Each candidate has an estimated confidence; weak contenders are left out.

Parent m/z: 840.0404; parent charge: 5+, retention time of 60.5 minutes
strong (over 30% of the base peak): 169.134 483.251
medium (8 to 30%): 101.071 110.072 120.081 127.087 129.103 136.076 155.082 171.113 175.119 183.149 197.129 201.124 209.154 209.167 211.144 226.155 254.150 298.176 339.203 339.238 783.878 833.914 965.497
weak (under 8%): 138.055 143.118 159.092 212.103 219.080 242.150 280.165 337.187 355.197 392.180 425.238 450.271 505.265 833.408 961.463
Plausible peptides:
1. IGPVTPLQFYQEHVKPLVDLGAQVC[+57.0215]LVNDPRNPYYR 0.60
Measured neutral mass: 4195.166 Da
Ion assignments: 101.071 [immonium Q]; 110.072 [immonium H]; 120.081 [immonium F]; 127.087 [int. GP-CO]; 136.076 [immonium Y]; 143.118 [a2]; 155.082 [int. GP]; 169.134 [int. PV-CO]; 171.113 [b2]; 175.119 [y1]; 183.149 [int. PL-CO]; 197.129 [int. PV]; 201.124 [int. VT]; 211.144 [int. PL]; 212.103 [int. NP]; 226.155 [int. KP]; 242.150 [int. LQ]; 254.150 [int. GPV]; 280.165 [int. PVT-H2O]; 298.176 [int. PVT]; 339.203 [int. PLQ]; 339.238 [int. KPL]; 355.197 [int. GPVT]; 425.238 [int. PLVD]; 450.271 [b5-H2O]; 483.251 [y7(2+)]; 783.878 [y12(2+)]; 833.408 [y13(2+)]; 833.914 [y13(2+) isotope]; 961.463 [y16(2+)]; 965.497 [y7]

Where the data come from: The analysed material came from Macrostomum lignano. The enzyme used for digestion was trypsin. Instrument used: Q Exactive. Fragmentation used: HCD.